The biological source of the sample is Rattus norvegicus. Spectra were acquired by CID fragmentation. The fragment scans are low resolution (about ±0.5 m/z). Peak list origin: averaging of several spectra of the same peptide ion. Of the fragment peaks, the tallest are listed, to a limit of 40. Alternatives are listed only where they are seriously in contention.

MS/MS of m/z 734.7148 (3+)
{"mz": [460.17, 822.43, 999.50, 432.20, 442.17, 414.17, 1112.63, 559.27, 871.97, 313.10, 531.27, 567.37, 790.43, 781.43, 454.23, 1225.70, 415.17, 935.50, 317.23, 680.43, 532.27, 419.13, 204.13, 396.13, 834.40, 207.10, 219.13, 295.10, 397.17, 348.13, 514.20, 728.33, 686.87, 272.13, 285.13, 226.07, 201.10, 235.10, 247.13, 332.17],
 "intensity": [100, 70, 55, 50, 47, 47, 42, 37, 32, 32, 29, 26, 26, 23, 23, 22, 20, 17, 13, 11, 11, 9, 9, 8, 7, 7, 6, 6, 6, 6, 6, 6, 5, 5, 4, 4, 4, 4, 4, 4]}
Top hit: Q[Gln->pyro-Glu]NSFVAEAM[Oxidation]LLM[Oxidation]ATILHLGK
Probability: 99%
Modified residues: cyclisation to pyroglutamate on Q1, oxidation on M9 and oxidation on M12
Formula: C98H160N24O29S2
Calculated mass: 2201.1224 Da
Share of listed intensity explained: 76%
Cleavages seen: 14 of 19
Source protein: Coatomer subunit beta (Copb1, P23514)
Assigned peaks: 460.17 = b4, 822.43 = y15^2, 999.50 = y9, 432.20 = a4, 442.17 = b4-H2O, 1112.63 = y10, 559.27 = b5, 871.97 = y16^2, 313.10 = b3, 531.27 = a5, 567.37 = y5, 781.43 = y7, 454.23 = y4, 1225.70 = y11, 317.23 = y3, 680.43 = y6, 204.13 = y2, 295.10 = b3-H2O, 686.87 = y12^2, 285.13 = a3, 226.07 = b2